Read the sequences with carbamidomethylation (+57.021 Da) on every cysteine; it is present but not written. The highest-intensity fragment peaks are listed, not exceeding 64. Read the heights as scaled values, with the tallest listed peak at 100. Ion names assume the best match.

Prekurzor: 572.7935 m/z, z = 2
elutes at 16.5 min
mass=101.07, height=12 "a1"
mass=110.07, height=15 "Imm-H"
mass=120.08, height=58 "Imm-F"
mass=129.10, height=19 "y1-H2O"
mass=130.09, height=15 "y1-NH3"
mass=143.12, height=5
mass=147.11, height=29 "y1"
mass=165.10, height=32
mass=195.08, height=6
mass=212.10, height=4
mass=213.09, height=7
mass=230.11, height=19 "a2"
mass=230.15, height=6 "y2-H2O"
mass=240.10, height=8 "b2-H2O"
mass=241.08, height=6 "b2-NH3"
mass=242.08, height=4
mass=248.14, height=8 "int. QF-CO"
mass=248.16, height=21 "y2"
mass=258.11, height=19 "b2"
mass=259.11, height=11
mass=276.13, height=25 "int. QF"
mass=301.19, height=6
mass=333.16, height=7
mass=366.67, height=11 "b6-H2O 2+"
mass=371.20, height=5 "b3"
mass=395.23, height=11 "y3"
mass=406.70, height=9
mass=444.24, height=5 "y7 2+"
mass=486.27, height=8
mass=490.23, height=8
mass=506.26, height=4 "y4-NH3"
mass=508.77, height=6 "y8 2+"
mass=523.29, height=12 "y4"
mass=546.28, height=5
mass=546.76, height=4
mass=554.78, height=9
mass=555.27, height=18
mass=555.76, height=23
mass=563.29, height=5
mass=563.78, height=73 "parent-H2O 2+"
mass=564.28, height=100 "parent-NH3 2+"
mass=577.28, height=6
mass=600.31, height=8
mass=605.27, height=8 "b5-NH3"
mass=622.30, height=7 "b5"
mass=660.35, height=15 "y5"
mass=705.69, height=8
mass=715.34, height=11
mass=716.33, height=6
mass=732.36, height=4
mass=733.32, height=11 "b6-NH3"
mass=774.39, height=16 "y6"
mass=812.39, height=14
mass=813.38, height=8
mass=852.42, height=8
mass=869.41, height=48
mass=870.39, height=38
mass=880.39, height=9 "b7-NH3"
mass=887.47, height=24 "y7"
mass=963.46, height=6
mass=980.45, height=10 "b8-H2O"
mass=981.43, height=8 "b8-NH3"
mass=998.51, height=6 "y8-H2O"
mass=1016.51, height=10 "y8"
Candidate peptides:
- QELNHQFTK (firm, 99%)
Mods: none | Error: +4.5 ppm | Intensity explained: 64% | Cleavages seen: 8 of 8 | From protein: E3 ubiquitin-protein ligase DTX3L (DTX3L, Q8TDB6) | Location: 323-331 | Protein's organism: Homo sapiens | Precursor neutral mass: 1143.572 Da | Residues the ladder does not order: none

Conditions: Species of origin: Homo sapiens. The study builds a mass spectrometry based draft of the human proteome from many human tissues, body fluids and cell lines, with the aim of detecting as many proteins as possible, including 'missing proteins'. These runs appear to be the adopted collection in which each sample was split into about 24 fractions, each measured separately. Cleaved with trypsin. Peptides were fragmented with HCD.